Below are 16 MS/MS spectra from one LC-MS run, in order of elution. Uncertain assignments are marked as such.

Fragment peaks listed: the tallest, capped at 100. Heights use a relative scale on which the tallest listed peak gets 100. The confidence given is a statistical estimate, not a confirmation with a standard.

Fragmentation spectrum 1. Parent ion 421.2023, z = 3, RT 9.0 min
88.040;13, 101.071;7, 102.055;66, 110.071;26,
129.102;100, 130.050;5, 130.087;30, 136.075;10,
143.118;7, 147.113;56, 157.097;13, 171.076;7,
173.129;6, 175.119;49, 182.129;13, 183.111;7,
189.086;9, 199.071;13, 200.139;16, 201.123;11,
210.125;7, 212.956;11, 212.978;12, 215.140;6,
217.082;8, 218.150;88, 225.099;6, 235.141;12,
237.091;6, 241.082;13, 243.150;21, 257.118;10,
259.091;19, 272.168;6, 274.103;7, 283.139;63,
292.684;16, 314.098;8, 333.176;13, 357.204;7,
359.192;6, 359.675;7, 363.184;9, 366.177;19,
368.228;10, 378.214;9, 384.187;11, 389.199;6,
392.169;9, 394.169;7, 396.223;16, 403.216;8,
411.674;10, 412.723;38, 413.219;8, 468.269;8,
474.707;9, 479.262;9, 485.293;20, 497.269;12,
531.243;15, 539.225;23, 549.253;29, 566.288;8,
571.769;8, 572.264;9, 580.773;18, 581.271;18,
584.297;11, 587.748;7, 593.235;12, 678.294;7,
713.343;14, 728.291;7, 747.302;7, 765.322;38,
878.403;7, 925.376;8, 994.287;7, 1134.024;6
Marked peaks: -
Sequences that fit: none found

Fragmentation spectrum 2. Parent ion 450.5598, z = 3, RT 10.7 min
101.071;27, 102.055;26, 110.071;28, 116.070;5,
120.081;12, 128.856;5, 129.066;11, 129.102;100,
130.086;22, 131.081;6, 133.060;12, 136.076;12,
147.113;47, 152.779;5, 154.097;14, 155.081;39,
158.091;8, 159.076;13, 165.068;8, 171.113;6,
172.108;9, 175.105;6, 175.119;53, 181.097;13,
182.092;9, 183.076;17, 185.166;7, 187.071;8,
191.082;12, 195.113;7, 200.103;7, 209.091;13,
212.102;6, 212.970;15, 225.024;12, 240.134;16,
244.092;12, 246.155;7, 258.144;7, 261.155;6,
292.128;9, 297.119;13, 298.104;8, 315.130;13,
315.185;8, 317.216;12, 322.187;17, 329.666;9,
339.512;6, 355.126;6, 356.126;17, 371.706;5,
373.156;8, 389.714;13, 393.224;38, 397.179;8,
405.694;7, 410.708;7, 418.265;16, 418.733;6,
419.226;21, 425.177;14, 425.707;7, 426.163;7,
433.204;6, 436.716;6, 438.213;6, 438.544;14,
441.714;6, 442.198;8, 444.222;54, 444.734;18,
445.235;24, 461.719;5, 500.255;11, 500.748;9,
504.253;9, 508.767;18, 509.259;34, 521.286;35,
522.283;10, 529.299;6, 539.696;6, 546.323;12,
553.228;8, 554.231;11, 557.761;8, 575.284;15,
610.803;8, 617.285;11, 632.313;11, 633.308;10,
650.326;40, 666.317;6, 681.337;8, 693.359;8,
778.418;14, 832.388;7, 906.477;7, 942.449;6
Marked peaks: y1 175.12 | y2 322.19 | y3 393.22 | y4 521.29 | y5 650.33 | y6 778.42 | y6 2+ 389.71 | y7 906.48 | y9 2+ 575.28 | y10 2+ 610.80 | b2 200.10 | b3 315.13 | y1-NH3 158.09 | y4-NH3 504.25 | y5-H2O 632.31 | y7-H2O 2+ 444.73 | y7-NH3 2+ 445.24 | y8-H2O 2+ 508.77 | y8-NH3 2+ 509.26 | b2-H2O 182.09 | b2-NH3 183.08 | b3-H2O 297.12 | b3-NH3 298.10 | b4-H2O 425.18 | b4-NH3 426.16 | b6-H2O 681.34 | b7-H2O 2+ 405.69 | a1 101.07 | a2 172.11 | prec-H2O 3+ 444.22 | internal AD-CO 159.08 | internal AD 187.07 | internal KE-H2O 240.13 | internal DQ 244.09 | internal KE 258.14 | immonium E 102.06 | immonium F 120.08
Sequences that fit: {"QADQQKEQAFR isolated at M+1": "99%"}
Protein match: 2-hydroxyacyl-CoA lyase 2 (ILVBL, A6QQT9)
Protein's organism: Bos taurus

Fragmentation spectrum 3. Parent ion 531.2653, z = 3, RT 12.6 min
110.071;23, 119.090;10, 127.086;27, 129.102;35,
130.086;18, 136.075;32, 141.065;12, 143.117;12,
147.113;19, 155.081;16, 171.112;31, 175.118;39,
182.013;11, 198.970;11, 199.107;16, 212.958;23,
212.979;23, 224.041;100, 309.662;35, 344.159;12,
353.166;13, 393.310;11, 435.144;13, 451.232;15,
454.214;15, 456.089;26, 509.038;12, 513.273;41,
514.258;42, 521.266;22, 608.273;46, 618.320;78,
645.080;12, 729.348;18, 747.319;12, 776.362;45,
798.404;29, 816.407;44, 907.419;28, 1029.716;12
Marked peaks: y1 175.12 | y5 521.27 | y6 618.32 | y6 2+ 309.66 | y8 816.41 | b7 608.27 | b8 2+ 353.17 | b9 776.36 | y8-H2O 798.40 | b8-H2O 2+ 344.16 | immonium H 110.07
Sequences that fit: {"STHPAGGPAPTPSTGTR": "90%"}
Protein match: NADH:ubiquinone oxidoreductase subunit V3 (NDUFV3, A0A3Q1N7L1)
Protein's organism: Bos taurus

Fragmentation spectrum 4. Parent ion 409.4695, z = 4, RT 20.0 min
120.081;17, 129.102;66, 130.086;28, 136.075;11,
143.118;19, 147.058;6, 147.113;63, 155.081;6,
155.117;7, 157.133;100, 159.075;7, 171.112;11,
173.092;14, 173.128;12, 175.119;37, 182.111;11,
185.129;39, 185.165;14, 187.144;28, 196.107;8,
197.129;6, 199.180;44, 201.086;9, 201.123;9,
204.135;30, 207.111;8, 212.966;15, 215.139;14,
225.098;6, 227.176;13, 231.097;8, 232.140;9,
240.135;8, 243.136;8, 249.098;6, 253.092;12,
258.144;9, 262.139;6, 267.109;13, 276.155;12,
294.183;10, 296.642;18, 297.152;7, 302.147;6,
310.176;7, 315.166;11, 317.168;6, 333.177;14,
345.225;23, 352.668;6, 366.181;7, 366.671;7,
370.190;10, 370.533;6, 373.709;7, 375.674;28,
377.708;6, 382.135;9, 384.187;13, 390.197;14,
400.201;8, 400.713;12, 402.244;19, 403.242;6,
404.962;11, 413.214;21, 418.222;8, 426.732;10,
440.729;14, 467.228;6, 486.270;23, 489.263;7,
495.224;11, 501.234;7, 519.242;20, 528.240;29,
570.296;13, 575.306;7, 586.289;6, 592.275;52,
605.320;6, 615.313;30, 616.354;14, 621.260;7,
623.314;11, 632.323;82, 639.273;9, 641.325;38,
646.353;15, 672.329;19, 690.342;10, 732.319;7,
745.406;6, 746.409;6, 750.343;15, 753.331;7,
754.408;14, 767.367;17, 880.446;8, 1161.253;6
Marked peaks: y1 147.11 | y2 276.16 | y3 413.21 | y3 2+ 207.11 | y4 528.24 | y5 641.33 | y6 754.41 | y6 2+ 377.71 | b7 767.37 | b7 2+ 384.19 | b8 880.45 | b8 2+ 440.73 | y1-H2O 129.10 | y1-NH3 130.09 | y2-H2O 258.14 | y5-H2O 623.31 | b4-NH3 2+ 196.11 | b7-NH3 750.34 | b7-NH3 2+ 375.67 | prec-NH3 4+ 404.96 | internal DHE 382.14
Sequences that fit: {"KAAHETEIILDHEK isolated at M+1": "99%"}
Protein match: Arginine--tRNA ligase, cytoplasmic (RARS1, A7YW98)
Protein's organism: Bos taurus

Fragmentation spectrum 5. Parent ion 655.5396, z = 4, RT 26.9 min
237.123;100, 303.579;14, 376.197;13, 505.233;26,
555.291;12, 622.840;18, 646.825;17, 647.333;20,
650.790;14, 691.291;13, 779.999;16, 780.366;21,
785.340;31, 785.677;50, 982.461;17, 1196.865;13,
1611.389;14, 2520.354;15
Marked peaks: y3 376.20 | y4 505.23 | y6 780.37 | y11 2+ 691.29 | y16 2+ 982.46 | y19 3+ 785.34 | a2 237.12 | prec-H2O 4+ 650.79 | y19 3+ M+1 785.68
Sequences that fit: {"TYC[+71.0371]SEPEKVEKDNEDFQESNR isolated at M+1": "90%"}
Protein match: ferroxidase (CP, A0A3Q1NJB1)
Protein's organism: Bos taurus

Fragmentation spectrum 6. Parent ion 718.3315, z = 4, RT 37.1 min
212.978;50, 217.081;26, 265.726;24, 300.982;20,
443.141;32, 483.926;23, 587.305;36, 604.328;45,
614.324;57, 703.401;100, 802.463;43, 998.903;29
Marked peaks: y5 604.33 | y6 703.40 | y7 802.46 | b2 217.08 | b18 2+ 998.90 | y5-NH3 587.31 | b4-H2O 443.14
Sequences that fit: {"ESEDVSERDSDKEM[+15.9949]AANSAVVQDITK isolated at M+1": "60%"}

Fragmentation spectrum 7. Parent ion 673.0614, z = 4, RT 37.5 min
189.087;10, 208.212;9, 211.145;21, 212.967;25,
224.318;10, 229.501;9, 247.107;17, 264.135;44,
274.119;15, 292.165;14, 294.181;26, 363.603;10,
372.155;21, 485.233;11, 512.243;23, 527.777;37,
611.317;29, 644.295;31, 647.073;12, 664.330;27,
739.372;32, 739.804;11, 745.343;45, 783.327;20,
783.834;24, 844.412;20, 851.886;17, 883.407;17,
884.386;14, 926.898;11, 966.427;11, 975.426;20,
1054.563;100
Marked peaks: y2 294.18 | y12 2+ 739.80 | y13 2+ 783.33 | y16 2+ 926.90 | y17 2+ 975.43 | b2 189.09 | b5 512.24 | b6 611.32 | b7 739.37 | y17-H2O 2+ 966.43 | y13 2+ M+1 783.83
Sequences that fit: {"STSHVVQPSSLSNM[+15.9949]EADHNDLEFK isolated at M+1": "90%"}
Protein match: Golgin A4 (GOLGA4, A0A3Q1N365)
Protein's organism: Bos taurus

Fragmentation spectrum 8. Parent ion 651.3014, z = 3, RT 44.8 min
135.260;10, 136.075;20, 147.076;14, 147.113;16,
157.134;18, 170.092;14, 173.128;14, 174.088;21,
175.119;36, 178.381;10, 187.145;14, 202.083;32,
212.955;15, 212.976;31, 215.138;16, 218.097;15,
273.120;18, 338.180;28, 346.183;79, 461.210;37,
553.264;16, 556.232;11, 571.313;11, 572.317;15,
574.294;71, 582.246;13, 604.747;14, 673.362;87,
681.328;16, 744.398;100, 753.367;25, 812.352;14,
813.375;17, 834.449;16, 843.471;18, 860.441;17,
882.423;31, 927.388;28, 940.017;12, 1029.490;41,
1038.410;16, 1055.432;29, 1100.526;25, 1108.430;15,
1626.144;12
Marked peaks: y1 175.12 | y3 346.18 | y4 461.21 | y5 574.29 | y6 673.36 | y7 744.40 | y8 843.47 | b11 1108.43 | b6-H2O 556.23 | a2 147.08
Sequences that fit: {"SSGDNLSDM[+15.9949]ANVAVIDGNR isolated at M+1": "90%"}
Protein match: Elongator complex protein 1 (ELP1, E1BBQ3)
Protein's organism: Bos taurus

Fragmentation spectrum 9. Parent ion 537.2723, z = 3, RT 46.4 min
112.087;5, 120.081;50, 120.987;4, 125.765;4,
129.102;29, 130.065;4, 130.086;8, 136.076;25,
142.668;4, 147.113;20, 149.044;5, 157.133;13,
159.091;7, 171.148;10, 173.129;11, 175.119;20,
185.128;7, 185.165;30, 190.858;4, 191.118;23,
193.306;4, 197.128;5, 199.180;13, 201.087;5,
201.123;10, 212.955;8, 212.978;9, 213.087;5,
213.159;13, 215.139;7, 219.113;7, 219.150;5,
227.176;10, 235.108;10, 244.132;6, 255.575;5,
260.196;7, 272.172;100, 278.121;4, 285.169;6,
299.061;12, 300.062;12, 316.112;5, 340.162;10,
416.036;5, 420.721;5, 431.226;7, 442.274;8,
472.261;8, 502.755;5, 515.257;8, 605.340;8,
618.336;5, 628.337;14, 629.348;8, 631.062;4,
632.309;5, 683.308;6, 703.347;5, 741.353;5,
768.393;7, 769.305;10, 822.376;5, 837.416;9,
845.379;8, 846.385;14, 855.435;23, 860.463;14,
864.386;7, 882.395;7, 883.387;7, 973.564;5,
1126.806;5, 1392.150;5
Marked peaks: y1 175.12 | y2 272.17 | y5 515.26 | y6 628.34 | b2 201.09 | b3 316.11 | b8 769.31 | b9 882.40 | b9-H2O 864.39 | internal PGGQ 340.16 | immonium R-NH3 112.09
Sequences that fit: {"EADNPGGQLVLAGDPR isolated at M+1": "99%"}
Protein match: Putative helicase MOV-10 (MOV10, Q0V8H6)
Protein's organism: Bos taurus

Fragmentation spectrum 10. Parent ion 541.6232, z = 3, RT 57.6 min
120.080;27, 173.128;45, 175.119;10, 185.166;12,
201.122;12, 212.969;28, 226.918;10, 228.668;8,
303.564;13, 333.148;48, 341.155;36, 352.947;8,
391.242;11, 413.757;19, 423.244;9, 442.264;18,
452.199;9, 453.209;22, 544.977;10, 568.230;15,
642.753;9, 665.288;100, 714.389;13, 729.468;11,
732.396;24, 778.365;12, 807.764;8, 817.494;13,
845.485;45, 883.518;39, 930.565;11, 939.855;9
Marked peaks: y1 175.12 | y3 453.21 | y4 568.23 | y5 665.29 | y5 2+ 333.15 | y6 778.37 | b6 732.40 | b7 845.49 | b7 2+ 423.24 | b6-H2O 714.39 | a7 817.49
Sequences that fit: {"YRLPTTLLPDS[+27.9949]YR": "85%"}
Protein match: Aminopeptidase N (ANPEP, P79098)
Protein's organism: Bos taurus

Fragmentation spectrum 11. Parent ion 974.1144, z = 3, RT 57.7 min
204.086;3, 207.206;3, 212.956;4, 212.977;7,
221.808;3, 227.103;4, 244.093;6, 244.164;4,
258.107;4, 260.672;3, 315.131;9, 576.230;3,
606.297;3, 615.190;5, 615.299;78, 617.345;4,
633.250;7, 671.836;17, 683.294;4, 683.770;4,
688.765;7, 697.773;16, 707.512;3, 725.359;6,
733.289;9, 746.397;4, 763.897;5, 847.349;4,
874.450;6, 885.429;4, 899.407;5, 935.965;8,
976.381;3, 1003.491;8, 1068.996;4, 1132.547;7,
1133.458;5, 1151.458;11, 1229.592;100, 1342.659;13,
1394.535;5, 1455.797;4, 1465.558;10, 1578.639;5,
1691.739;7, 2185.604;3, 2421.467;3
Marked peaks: y4 617.35 | y5 746.40 | y6 874.45 | y7 1003.49 | y8 1132.55 | y9 1229.59 | y9 2+ 615.30 | y10 1342.66 | y10 2+ 671.84 | y12 2+ 763.90 | y15 2+ 885.43 | y16 2+ 935.97 | b6 725.36 | b7 899.41 | b9 1151.46 | b9 2+ 576.23 | b11 2+ 633.25 | b12 1394.54 | b12 2+ 697.77 | b13 1465.56 | b13 2+ 733.29 | b14 1578.64 | b15 1691.74 | y9-H2O 2+ 606.30 | b9-H2O 1133.46 | b12-H2O 2+ 688.77 | internal PE 227.10 | internal GGE 244.09 | internal EQ 258.11 | internal GGEA 315.13
Sequences that fit: {"FPTLEHC[+71.0371]C[+47.9847]TGGEALLPEEQEQWKR": "90%"}
Protein match: Acyl-coenzyme A synthetase ACSM1, mitochondrial (ACSM1, Q9BEA2)
Protein's organism: Bos taurus

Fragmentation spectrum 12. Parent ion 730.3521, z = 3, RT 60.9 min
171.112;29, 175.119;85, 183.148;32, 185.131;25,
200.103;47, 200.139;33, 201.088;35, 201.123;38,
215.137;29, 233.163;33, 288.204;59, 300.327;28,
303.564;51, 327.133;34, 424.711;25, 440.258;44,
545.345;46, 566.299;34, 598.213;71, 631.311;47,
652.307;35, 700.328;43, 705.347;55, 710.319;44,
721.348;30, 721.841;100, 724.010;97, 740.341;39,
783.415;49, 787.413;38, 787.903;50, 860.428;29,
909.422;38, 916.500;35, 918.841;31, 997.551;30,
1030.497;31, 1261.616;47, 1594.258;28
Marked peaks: y1 175.12 | y2 288.20 | y4 545.35 | y7 916.50 | y10 1261.62 | y10 2+ 631.31 | y13 2+ 787.41 | y18 2+ 1030.50 | b6-NH3 598.21 | b7-H2O 710.32 | b9-H2O 909.42 | prec-H2O 3+ 724.01
Sequences that fit: {"QGEDNALAQDTEELEKEIR isolated at M+1": "90%"}
Protein match: Metadherin (MTDH, A0A3Q1MQI0)
Protein's organism: Bos taurus

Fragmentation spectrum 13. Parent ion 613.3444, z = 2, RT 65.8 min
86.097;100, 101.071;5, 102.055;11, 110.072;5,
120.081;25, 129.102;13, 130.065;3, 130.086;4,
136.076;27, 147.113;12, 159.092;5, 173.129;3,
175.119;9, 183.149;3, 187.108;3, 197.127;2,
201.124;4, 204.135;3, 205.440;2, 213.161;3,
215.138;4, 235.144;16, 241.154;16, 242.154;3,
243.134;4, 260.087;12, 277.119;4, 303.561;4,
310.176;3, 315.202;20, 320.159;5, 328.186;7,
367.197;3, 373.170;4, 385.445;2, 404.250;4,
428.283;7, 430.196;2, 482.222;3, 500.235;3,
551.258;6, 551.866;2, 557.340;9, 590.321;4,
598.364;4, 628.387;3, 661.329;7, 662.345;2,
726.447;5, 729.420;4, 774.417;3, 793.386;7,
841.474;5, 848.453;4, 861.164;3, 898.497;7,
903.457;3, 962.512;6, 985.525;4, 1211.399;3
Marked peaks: y1 147.11 | y3 315.20 | y4 428.28 | y7 726.45 | y8 841.47 | y9 898.50 | y10 985.53 | b2 241.15 | b3 328.19 | b5 500.24 | y1-H2O 129.10 | y1-NH3 130.09 | y2-NH3 201.12 | b3-H2O 310.18 | b4-H2O 367.20 | b5-H2O 482.22 | a2 213.16 | internal SGD 260.09 | internal LSGD 373.17 | immonium L/I 86.10 | immonium Q 101.07
Sequences that fit: {"[+27.9949]-VLSGDLGQLPAK": "85%"}
Protein match: Phosphoenolpyruvate carboxykinase [GTP], mitochondrial (PCK2, F1MDS3)
Protein's organism: Bos taurus

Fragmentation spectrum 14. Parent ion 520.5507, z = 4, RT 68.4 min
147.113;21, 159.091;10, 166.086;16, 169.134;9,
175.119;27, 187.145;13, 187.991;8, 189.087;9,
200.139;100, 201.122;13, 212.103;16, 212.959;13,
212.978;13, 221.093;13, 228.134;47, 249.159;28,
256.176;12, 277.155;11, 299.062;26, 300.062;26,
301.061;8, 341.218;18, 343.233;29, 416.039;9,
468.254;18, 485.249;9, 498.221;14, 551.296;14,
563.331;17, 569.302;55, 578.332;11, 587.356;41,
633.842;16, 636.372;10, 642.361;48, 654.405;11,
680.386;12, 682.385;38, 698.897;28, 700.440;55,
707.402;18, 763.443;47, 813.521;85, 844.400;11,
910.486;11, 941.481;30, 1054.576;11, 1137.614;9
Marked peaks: y1 147.11 | y3 343.23 | y9 2+ 578.33 | y10 2+ 642.36 | y11 2+ 698.90 | b2 256.18 | b4 468.25 | b5 569.30 | b6 682.39 | y10-NH3 2+ 633.84 | b5-H2O 551.30 | internal IQV 341.22 | immonium W 159.09
Sequences that fit: {"VRPDTIIQVWREEIPVK isolated at M+1": "99%"}
Protein match: Beta-hexosaminidase subunit alpha (HEXA, Q0V8R6)
Protein's organism: Bos taurus

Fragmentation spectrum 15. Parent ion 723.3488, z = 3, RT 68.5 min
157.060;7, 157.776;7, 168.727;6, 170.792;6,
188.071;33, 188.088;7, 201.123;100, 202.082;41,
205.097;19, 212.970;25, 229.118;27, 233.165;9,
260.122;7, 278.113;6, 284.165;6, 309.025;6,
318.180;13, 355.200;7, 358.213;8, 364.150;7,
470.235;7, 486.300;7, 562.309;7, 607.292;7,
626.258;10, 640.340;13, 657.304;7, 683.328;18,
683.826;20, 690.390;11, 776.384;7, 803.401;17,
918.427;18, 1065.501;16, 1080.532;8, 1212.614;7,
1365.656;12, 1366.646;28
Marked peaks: y6 640.34 | y7 803.40 | y8 918.43 | y9 1065.50 | y12 1366.65 | y12 2+ 683.83 | b2 229.12 | a2 201.12 | internal SN 202.08 | internal GF 205.10 | internal TGT 260.12
Sequences that fit: {"DITGTLSNPGFFN[+0.9840]YGVEAHK": "90%"}
Protein match: Ribosyldihydronicotinamide dehydrogenase [quinone] (NQO2, Q3SZT2)
Protein's organism: Bos taurus

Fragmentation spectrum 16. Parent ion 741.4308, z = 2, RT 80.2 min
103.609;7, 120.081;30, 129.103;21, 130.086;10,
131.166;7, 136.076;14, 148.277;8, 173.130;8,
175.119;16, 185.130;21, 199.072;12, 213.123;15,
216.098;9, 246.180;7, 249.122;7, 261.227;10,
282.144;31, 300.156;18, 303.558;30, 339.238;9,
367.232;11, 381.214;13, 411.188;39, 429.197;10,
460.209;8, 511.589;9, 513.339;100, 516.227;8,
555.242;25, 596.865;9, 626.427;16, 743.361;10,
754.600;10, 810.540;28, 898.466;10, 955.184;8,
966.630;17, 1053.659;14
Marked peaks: y2 246.18 | y5 513.34 | y6 626.43 | y8 810.54 | y10 966.63 | y11 1053.66 | b2 213.12 | b3 300.16 | b4 429.20 | b5 516.23 | b8 743.36 | y1-H2O 129.10 | y1-NH3 130.09 | b3-H2O 282.14 | b4-H2O 411.19 | b6-H2O 555.24 | a2 185.13 | internal PGLV 367.23
Sequences that fit: {"[+27.9949]-AISESGVALIPGLVK": "90%"}
Protein match: Carboxylic ester hydrolase (BREH1, F6RL89)
Protein's organism: Bos taurus

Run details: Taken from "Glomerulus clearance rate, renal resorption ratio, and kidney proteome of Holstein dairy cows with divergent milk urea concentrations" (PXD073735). The sample comes from Bos taurus. Sample details: strain: German Holstein; material: kidney cortex and medulla; medium: total mixed ration, 15% crude protein. The protein sample was treated with trypsin for digestion. The measurements were made on Q Exactive HF.